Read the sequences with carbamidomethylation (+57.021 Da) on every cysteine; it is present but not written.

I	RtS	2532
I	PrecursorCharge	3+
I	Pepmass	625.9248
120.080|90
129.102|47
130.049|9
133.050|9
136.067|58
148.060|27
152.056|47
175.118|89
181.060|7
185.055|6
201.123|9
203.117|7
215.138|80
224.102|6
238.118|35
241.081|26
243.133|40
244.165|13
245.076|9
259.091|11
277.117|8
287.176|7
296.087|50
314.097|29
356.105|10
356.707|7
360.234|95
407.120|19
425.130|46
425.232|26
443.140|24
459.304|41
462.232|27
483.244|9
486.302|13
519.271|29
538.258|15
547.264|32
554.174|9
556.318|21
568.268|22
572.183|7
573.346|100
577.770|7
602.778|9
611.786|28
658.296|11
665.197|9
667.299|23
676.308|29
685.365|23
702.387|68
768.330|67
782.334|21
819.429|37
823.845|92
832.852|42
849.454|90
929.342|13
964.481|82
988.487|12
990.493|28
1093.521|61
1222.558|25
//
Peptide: IES[Phospho]DEEEDFENVGKVG, near certain
Modifications: phosphorylation on S3
Theoretical neutral mass: 1874.7459 Da
Precursor error: +3.6 ppm
Intensity explained: 49%
From protein: Remodeling and spacing factor 1 (RSF1, Q96T23)
Protein positions: 1343-1358
Precursor neutral mass: 1874.753 Da
Termini: one end was not made by the enzyme
Assignments:
120.080 → immonium F
215.138 → a2
243.133 → b2
287.176 → y6 2+
425.232 → y8 2+
459.304 → y5
538.258 → y10-H2O 2+
547.264 → y10 2+
556.318 → y6-NH3
573.346 → y6
602.778 → y11-H2O 2+
611.786 → y11 2+
667.299 → y12-H2O 2+
676.308 → y12 2+
685.365 → y7-NH3
702.387 → y7
768.330 → y14-H3PO4 2+
832.852 → y15-H3PO4 2+
849.454 → y8
929.342 → b8-H3PO4
964.481 → y9
1093.521 → y10
1222.558 → y11

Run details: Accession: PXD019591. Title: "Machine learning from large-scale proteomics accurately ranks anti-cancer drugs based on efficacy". The sample was obtained from Homo sapiens. Experimental condition: material: cancer cell line. Protein digestion was performed with trypsin. Acquired on Q Exactive Plus.